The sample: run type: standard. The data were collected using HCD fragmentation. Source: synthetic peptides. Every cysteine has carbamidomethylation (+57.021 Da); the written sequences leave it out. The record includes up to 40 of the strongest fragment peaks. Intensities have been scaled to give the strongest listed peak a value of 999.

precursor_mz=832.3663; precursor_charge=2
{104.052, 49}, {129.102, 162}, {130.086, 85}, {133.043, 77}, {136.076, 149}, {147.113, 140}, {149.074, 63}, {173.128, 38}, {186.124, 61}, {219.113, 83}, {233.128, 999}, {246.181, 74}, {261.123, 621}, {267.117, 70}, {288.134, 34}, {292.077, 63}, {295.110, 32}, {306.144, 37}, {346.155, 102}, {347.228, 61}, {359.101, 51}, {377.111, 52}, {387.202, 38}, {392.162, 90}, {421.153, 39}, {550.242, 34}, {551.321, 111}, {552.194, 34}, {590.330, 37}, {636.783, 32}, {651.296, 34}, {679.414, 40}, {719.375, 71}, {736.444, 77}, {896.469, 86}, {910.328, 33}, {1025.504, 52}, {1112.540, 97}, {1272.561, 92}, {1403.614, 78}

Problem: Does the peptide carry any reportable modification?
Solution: None.

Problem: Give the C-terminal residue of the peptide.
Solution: K, that is, lysine.

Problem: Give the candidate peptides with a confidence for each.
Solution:
* PYMCSECGKGFTVK, probability 99%

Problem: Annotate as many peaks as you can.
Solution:
m/z 147.11: y1
m/z 246.18: y2
m/z 347.23: y3
m/z 551.32: y5
m/z 679.41: y6
m/z 736.44: y7
m/z 896.47: y8
m/z 1025.50: y9
m/z 1112.54: y10
m/z 1272.56: y11
m/z 636.78: y11^2
m/z 1403.61: y12
m/z 261.12: b2
m/z 392.16: b3
m/z 552.19: b4
m/z 129.10: y1-H2O
m/z 130.09: y1-NH3
m/z 233.13: a2
m/z 186.12: internal-GK
m/z 267.12: internal-YM-CO
m/z 288.13: internal-GFT-H2O
m/z 292.08: internal-MC
m/z 295.11: internal-YM
m/z 306.14: internal-GFT
m/z 346.16: internal-CGK
m/z 359.10: internal-CSE-H2O
m/z 377.11: internal-CSE
m/z 104.05: Imm-M
m/z 133.04: Imm-C(cam)
m/z 136.08: Imm-Y

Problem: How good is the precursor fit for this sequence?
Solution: Expected m/z 832.3675; deviation -1.4 ppm.

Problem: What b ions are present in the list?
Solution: b2, b3 and b4.